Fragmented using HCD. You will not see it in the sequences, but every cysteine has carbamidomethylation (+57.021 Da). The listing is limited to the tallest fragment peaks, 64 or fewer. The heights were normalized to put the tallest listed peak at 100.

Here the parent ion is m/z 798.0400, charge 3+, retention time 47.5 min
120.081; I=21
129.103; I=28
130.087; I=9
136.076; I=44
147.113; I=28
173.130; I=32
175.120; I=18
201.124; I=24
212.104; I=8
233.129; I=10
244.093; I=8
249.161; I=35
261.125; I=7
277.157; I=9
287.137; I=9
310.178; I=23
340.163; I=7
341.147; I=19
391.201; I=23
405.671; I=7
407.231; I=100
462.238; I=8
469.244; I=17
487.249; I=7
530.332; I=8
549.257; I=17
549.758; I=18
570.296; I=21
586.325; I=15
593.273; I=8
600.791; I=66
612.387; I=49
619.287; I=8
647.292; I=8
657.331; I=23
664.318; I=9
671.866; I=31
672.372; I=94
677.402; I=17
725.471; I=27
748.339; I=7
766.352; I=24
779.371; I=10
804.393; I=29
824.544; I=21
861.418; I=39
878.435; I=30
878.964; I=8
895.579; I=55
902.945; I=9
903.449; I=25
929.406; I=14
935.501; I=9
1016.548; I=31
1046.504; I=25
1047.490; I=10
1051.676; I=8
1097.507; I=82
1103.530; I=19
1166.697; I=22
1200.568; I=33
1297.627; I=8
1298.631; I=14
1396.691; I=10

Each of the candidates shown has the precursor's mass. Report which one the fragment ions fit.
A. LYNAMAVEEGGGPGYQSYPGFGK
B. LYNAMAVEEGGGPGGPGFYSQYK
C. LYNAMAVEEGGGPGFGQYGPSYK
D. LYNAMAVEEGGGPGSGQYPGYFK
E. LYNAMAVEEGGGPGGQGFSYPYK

Option E.

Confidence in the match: 99%
Marked peaks: imm(F) at 120.081; y1-H2O at 129.103; y1-NH3 at 130.087; imm(Y) at 136.076; y1 at 147.113; internal GGP at 212.104; internal EGG at 244.093; a2 at 249.161; b2 at 277.157; y2 at 310.178; internal PGGQ at 340.163; b3 at 391.201; y3 at 407.231; b4 at 462.238; y4 at 570.296; b5 at 593.273; y11^2 at 600.791; b6-NH3 at 647.292; y5 at 657.331; b6 at 664.318; y6 at 804.393; y7 at 861.418; y9 at 1046.504; y10 at 1103.530; y11 at 1200.568